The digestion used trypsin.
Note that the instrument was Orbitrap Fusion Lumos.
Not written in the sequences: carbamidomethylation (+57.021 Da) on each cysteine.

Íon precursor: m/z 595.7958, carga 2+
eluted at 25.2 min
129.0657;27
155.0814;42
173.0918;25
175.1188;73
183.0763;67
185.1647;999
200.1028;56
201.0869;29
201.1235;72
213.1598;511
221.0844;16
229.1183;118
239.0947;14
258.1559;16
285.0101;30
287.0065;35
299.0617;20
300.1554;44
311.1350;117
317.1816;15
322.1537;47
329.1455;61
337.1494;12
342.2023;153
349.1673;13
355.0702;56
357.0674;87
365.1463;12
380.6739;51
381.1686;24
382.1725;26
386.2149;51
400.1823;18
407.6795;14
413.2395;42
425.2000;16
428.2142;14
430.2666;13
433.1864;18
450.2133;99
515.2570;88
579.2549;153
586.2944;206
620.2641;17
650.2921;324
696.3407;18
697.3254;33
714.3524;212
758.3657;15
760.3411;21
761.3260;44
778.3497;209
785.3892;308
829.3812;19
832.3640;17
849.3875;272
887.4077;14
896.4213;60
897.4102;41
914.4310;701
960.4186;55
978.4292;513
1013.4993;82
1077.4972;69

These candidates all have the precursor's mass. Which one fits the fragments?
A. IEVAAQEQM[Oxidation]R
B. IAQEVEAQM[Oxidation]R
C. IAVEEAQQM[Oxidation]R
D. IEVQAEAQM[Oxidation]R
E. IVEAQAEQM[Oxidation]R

IVEAQAEQM[Oxidation]R, choice E. Count the b and y ions that match: 10 for A, 5 for B, 6 for C, 8 for D and 13 for E.

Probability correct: 99%
Assignments: 173.0918: internal EA-CO, 175.1188: y1+, 183.0763: internal EA-H2O, 185.1647: a2+, 200.1028: internal AQ, 201.0869: internal EA, 201.1235: internal VE-CO, 213.1598: b2+, 229.1183: internal VE, 258.1559: y2-CH4SO+, 300.1554: internal VEA, 311.1350: internal EAQ-H2O, 322.1537: y2+, 329.1455: internal EAQ, 342.2023: b3+, 380.6739: y6-H2O++, 381.1686: y6-NH3++, 386.2149: y3-CH4SO+, 400.1823: internal EAQA, 413.2395: b4+, 425.2000: y7++, 428.2142: internal VEAQ, 433.1864: y3-NH3+, 450.2133: y3+, 515.2570: y4-CH4SO+, 579.2549: y4+, 586.2944: y5-CH4SO+, 650.2921: y5+, 714.3524: y6-CH4SO+, 760.3411: y6-H2O+, 761.3260: y6-NH3+, 778.3497: y6+, 785.3892: y7-CH4SO+, 832.3640: y7-NH3+, 849.3875: y7+, 914.4310: y8-CH4SO+, 960.4186: y8-H2O+, 978.4292: y8+, 1013.4993: y9-CH4SO+, 1077.4972: y9+